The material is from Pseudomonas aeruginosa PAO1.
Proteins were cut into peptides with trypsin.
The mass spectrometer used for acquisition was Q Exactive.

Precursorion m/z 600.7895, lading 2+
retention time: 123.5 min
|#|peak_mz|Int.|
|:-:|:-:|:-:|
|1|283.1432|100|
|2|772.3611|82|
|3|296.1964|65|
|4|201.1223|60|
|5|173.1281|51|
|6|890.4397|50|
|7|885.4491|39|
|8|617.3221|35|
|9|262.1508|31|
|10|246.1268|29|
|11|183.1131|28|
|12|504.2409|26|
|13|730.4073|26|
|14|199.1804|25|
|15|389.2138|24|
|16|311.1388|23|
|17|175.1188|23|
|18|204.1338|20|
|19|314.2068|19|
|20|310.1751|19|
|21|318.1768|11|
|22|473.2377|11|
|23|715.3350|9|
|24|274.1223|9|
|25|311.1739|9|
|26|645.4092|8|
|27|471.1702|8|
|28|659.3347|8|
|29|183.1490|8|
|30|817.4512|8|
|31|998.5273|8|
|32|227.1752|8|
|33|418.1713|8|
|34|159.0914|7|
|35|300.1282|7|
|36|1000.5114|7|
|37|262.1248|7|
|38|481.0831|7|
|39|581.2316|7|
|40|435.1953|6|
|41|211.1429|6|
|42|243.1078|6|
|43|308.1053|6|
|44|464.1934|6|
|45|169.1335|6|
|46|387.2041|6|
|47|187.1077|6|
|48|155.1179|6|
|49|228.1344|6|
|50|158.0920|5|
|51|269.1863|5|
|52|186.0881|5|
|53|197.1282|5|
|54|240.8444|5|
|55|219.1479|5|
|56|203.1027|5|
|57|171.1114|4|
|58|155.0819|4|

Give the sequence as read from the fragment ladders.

With m/z 600.7895 and charge 2+, the precursor has a neutral mass of 1199.564 Da.

y-ion ladder, read starting at the C-terminus, from H2O plus a proton (19.018):
y2 204.1338: +185.1160 = a gap consistent with G + K
y3 318.1768: +114.0430 = N
y4 389.2138: +71.0370 = A
y5 504.2409: +115.0271 = D
y6 617.3221: +113.0812 = L/I
y7 730.4073: +113.0852 = L/I
y8 890.4397: +160.0324 = C(+57.02)
Taking the last y ion from MH+ leaves 310.13 = a gap consistent with F + Y

b ions: N-terminus first, starting mass one proton (1.007):
b2 311.1388: +310.1315 = a gap consistent with F + Y
b3 471.1702: +160.0314 = C(+57.02)

The steps fix {310.1315}C(cam)LLDAN{185.1160}, where a mass stands for residues that they leave open. Leu and Ile weigh the same, so both are written L.

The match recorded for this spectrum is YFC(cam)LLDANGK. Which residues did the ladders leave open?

310.1315 = YF (calculated 310.132)
185.1160 = GK (calculated 185.116)
The whole peptide comes to 1199.564 Da, against 1199.564 measured.

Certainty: 99%
Peak annotations: 187.11 y2-NH3 | 204.13 y2 | 243.11 internal ANG | 283.14 a2 | 311.14 b2 | 318.18 y3 | 387.20 internal C(cam)LL | 389.21 y4 | 471.17 b3 | 504.24 y5 | 617.32 y6 | 730.41 y7 | 890.44 y8
Probable co-eluting peptide: LSLLGGANYYK [z=2] - 201.12 b2 | 310.18 y2 | 314.21 b3 | 473.24 y3 | 715.34 y6 | 772.36 y7 | 885.45 y8 | 998.53 y9